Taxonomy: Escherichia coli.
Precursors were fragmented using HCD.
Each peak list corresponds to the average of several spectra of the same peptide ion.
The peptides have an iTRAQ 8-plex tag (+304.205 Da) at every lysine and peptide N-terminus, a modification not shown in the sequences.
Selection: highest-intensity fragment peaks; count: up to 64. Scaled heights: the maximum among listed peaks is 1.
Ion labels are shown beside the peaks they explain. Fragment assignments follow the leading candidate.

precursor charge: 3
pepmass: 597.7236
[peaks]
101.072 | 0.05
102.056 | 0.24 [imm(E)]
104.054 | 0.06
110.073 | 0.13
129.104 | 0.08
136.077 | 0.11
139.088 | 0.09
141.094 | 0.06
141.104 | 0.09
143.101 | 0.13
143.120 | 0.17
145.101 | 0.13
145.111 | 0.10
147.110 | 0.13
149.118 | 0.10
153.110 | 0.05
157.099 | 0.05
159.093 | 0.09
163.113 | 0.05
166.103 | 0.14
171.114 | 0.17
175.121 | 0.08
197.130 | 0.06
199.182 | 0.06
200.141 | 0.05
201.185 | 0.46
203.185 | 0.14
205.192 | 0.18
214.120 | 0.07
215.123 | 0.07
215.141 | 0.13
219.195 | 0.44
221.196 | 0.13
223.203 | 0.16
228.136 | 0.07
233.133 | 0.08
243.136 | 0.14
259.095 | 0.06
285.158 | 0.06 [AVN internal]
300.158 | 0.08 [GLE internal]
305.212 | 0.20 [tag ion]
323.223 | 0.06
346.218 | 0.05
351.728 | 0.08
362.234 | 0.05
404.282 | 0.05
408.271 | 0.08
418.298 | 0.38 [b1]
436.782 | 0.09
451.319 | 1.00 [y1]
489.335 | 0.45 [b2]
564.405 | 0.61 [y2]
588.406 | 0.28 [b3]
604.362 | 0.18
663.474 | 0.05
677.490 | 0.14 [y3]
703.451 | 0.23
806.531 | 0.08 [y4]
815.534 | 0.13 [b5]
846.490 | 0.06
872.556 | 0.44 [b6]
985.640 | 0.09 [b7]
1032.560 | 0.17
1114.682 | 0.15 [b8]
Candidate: LAVNIGLEILK (99%)
Mods: only the fixed ones | Calculated mass: 1790.1491 Da | Explained intensity: 44% | Bonds covered: 9 of 10 | Protein: Transaldolase B (talB, P0A870) | Residues: 77-87 | Order not fixed by the main ion series: N4-I5